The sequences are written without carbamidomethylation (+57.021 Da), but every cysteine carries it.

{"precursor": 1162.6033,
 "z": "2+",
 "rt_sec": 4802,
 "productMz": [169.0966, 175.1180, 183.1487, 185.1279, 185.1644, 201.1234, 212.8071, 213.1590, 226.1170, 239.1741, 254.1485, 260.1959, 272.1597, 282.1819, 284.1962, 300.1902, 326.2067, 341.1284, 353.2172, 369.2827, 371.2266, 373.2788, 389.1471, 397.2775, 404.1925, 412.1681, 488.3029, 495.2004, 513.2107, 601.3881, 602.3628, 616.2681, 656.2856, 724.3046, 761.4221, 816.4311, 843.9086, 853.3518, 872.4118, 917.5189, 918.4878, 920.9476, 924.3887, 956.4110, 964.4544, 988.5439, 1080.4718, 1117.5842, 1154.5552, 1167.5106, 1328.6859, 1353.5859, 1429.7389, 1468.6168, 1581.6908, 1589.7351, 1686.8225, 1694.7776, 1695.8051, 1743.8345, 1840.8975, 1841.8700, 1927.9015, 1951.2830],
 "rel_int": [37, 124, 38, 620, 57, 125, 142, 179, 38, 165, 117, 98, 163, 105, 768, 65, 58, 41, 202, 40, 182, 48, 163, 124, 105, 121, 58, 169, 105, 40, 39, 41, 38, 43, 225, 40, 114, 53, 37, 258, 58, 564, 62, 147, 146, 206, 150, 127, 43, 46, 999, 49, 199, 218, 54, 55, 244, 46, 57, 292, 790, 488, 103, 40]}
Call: AIVLSPGPCTPNEAGVCLDLIK (high, 99%)
Mods: only the fixed ones
Molecular formula: C101H170N26O32S2
Monoisotopic mass: 2323.1916 Da
Precursor error: +0.2 ppm
Explained intensity: 67%
Cleavages seen: 17 of 21
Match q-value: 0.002
Observed mass: 2323.192 Da
Termini: one end was not made by the enzyme
Peak labels: b2 = 185.1279, internal IV-CO = 185.1644, internal LS = 201.1234, internal IV = 213.1590, y2 = 260.1959, internal VLS-H2O = 282.1819, b3 = 284.1962, internal VLS = 300.1902, a4 = 369.2827, y3 = 373.2788, internal CLD = 389.1471, b4 = 397.2775, y4 = 488.3029, internal PGPCT = 513.2107, y5 = 601.3881, y6 = 761.4221, y15^2+ = 843.9086, y16^2+ = 872.4118, y8 = 917.5189, y17^2+ = 920.9476, y18^2+ = 964.4544, y9 = 988.5439, y10 = 1117.5842, y12 = 1328.6859, y13 = 1429.7389, y14 = 1589.7351, y15 = 1686.8225, y16 = 1743.8345, y17 = 1840.8975, y18 = 1927.9015

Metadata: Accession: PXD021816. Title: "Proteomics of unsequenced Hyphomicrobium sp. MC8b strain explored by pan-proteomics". The sample was sourced from Hyphomicrobium sp. MC8b. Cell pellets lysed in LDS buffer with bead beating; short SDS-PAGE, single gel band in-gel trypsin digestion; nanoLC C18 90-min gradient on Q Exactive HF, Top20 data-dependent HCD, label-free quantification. Experimental condition: strain: MC8b; material: cells; medium: mineral minimal medium; time: exponential phase; genome: PRJEB40967. The enzyme used for digestion was trypsin. Instrument = Q Exactive HF.